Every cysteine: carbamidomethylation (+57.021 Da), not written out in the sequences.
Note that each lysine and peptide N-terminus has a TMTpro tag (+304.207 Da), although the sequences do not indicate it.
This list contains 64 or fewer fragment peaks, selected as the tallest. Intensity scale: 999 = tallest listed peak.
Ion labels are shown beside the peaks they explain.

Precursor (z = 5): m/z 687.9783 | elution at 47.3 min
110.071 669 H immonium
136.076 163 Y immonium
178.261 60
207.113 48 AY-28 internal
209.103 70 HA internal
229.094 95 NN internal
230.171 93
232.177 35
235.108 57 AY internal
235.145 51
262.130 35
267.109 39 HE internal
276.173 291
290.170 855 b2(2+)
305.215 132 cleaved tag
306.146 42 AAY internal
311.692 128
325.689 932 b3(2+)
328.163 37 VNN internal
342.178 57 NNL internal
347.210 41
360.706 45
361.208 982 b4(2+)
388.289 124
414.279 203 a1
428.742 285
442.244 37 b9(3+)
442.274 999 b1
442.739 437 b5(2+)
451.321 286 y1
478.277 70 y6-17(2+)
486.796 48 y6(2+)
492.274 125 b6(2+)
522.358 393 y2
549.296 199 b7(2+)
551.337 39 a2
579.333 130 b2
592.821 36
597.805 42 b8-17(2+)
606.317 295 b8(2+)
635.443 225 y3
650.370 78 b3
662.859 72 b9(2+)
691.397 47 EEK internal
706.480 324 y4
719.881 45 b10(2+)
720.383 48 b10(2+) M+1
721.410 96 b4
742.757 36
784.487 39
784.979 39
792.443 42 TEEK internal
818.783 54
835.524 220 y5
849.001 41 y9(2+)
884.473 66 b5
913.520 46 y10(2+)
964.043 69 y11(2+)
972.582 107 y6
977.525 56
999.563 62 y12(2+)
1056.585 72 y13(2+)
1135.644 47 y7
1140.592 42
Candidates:
1. HHAAYVNNLNATEEKYHEALAK, 99%
Mass error: +1.0 ppm | Matched intensity: 86% | Cleavages seen: 20 of 21 | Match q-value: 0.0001 | Order taken from the database: E14-K15

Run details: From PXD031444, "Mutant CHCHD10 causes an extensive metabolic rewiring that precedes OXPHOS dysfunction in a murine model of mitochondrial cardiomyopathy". organism=Mus musculus. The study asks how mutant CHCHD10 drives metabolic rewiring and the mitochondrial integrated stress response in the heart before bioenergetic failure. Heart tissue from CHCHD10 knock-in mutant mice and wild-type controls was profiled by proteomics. Sample conditions: material: heart. Digestion was done with trypsin. Instrument used: Orbitrap Fusion Lumos. Fragmentation used: HCD.